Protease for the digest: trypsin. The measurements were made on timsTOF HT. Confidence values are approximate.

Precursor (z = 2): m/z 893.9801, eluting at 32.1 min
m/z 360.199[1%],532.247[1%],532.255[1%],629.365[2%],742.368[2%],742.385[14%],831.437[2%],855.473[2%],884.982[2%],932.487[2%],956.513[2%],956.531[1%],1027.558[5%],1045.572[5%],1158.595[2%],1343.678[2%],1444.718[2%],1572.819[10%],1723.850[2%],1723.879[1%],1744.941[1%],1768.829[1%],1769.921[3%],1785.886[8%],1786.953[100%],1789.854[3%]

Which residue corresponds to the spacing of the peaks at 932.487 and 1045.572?
A residue mass of 113.084, that of leucine or isoleucine (L/I), matches the observed gap of 113.085.

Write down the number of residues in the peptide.
The peptide is 17 residues long.

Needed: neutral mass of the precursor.
1785.946 Da; that is (m/z − 1.00728) times 2.

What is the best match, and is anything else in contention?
{"TIKTGQMATIPIGDQGR": "99%"}

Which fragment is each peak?
y3 = 360.199 | y5 = 532.247 | y7 = 742.385 | y8 = 855.473 | y9 = 956.513 | y10 = 1027.558 | y11 = 1158.595 | y13 = 1343.678 | y14 = 1444.718 | y15 = 1572.819 | b6 = 629.365 | b8 = 831.437 | b9 = 932.487 | b10 = 1045.572 | p-18^2 = 884.982 | p = 1786.953

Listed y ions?
y3, y5, y7, y8, y9, y10, y11, y13, y14 and y15.